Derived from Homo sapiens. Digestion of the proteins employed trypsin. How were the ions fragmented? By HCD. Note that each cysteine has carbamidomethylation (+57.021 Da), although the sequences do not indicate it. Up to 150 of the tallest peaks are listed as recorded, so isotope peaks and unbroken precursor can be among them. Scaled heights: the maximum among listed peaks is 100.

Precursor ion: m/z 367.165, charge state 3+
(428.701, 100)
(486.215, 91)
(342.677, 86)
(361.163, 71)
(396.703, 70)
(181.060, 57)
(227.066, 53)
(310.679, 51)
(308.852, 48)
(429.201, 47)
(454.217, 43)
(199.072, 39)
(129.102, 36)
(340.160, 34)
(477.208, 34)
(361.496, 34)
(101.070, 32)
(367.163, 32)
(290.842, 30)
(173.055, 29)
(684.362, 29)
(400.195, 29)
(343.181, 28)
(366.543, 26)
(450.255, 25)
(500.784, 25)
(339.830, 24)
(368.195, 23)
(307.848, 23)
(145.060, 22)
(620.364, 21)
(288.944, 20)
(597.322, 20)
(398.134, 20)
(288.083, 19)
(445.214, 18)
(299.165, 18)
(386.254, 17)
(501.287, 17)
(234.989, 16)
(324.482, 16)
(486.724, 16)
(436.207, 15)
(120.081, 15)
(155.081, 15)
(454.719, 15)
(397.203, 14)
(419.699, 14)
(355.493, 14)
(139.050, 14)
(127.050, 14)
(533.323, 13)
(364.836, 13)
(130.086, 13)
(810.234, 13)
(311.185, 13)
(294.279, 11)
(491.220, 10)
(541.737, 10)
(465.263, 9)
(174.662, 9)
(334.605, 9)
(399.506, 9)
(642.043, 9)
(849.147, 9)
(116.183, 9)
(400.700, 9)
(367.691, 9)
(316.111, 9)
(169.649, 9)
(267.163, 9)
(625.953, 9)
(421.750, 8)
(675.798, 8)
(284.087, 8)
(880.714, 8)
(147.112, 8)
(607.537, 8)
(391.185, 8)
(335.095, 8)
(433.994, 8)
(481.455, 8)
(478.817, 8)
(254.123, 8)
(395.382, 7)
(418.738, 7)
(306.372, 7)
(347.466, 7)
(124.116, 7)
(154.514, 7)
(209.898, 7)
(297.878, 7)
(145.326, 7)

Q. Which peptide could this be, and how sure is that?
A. QDGDSFRM(ox)K
P(correct): 0.99
Close rivals: none in contention

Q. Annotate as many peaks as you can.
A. 101.07 (a1), 120.08 (F immonium), 129.10 (y1-H2O), 130.09 (y1-NH3), 147.11 (y1), 227.07 (b2-NH3), 267.16 (y4-CH4SO²⁺), 284.09 (b3-NH3), 288.08 (int. DGD), 299.17 (y4²⁺), 310.68 (y5-CH4SO²⁺), 324.48 (y8³⁺), 342.68 (y5²⁺), 343.18 (y5²⁺ 13C), 361.16 (precursor-H2O³⁺), 361.50 (precursor-H2O³⁺ 13C), 368.20 (y6-CH4SO²⁺), 386.25 (y3-CH4SO), 391.19 (y6-H2O²⁺), 398.13 (b4-H2O), 400.20 (y6²⁺), 400.70 (y6²⁺ 13C), 419.70 (y7-H2O²⁺), 428.70 (y7²⁺), 429.20 (y7²⁺ 13C), 450.26 (y3), 454.22 (y8-CH4SO²⁺), 454.72 (y8-CH4SO²⁺ 13C), 477.21 (y8-H2O²⁺), 486.22 (y8²⁺), 533.32 (y4-CH4SO), 597.32 (y4), 684.36 (y5)